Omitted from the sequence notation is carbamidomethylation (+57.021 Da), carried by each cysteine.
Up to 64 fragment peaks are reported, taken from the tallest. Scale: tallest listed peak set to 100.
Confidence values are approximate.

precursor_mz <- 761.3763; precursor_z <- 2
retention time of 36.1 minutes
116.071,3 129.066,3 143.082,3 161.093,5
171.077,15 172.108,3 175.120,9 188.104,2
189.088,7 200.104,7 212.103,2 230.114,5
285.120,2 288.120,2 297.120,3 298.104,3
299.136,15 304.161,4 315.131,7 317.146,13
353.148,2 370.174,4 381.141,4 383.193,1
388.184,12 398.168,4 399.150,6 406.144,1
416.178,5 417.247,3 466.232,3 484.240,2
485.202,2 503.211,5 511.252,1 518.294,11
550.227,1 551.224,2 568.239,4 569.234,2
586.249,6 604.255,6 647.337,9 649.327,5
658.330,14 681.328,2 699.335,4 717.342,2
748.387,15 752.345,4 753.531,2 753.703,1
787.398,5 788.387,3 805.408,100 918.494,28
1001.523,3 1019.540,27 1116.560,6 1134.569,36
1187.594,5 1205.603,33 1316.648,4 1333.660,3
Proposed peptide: STQADTIGTETLER
Match confidence: near certain, 99%
Other contenders: -
Mods: none | Formula: C61H104N18O27 | Calculated mass: 1520.7318 Da | Mass error: +4.1 ppm | Intensity explained: 87% | Bond coverage: 12 of 13 | From protein: Hemoglobin subunit zeta (HBZ, P02008) | Residues: 19-32 | Species: Homo sapiens | Observed mass: 1520.738 Da
Ions assigned:
ion	m/z
a2	161.09
b2-H2O	171.08
QA-CO internal	172.11
y1	175.12
b2	189.09
QA internal	200.10
TQ-H2O internal	212.10
TQ internal	230.11
ADT internal	288.12
b3-H2O	299.14
y2	304.16
QAD internal	315.13
b3	317.15
b4-H2O	370.17
b4	388.18
TQAD internal	416.18
y3	417.25
b5-H2O	485.20
b5	503.21
y4	518.29
b6-H2O	586.25
b6	604.26
y5	647.34
y12-H2O^2	658.33
b7-H2O	699.34
b7	717.34
y6	748.39
y7-H2O	787.40
y7-NH3	788.39
y7	805.41
y8	918.49
y9-H2O	1001.52
y9	1019.54
y10-H2O	1116.56
y10	1134.57
y11-H2O	1187.59
y11	1205.60
y12-NH3	1316.65
y12	1333.66

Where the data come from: The analysed material came from Homo sapiens. Peptide fragmentation: HCD.